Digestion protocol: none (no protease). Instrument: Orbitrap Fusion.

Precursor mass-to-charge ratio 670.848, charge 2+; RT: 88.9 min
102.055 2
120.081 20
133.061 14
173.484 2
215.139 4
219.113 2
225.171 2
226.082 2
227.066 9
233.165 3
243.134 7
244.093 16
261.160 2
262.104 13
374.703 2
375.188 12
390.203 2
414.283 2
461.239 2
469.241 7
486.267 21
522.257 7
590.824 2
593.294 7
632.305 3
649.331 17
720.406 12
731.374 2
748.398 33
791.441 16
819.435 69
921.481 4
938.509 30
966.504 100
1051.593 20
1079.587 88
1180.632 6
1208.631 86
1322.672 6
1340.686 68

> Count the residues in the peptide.
Length: 11 residues.

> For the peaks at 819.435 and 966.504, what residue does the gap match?
Delta = 147.069; match: phenylalanine (F) (residue mass 147.068).

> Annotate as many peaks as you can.
  133.061 y1
  262.104 y2
  375.188 y3
  522.257 y4
  593.294 y5
  486.267 b4
  649.331 b5
  748.398 b6
  374.703 b6++
  819.435 b7
  966.504 b8
  1079.587 b9
  1208.631 b10
  244.093 y2-H2O
  469.241 b4-NH3
  632.305 b5-NH3
  731.374 b6-NH3
  720.406 a6
  791.441 a7
  938.509 a8
  1051.593 a9
  1180.632 a10
  1340.686 precursor
  215.139 int LT
  219.113 int AF
  233.165 int FL-CO
  243.134 int LE
  261.160 int FL
  390.203 int FLE
  461.239 int AFLE
  102.055 imm. E
  120.081 imm. F

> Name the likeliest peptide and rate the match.
RLTDYVAFLEN (0.99)

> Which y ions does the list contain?
y1, y2, y3, y4 and y5.

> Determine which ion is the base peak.
m/z 966.504 is assigned as b8, that is, the first 8 residues (RLTDYVAF), charge 1+.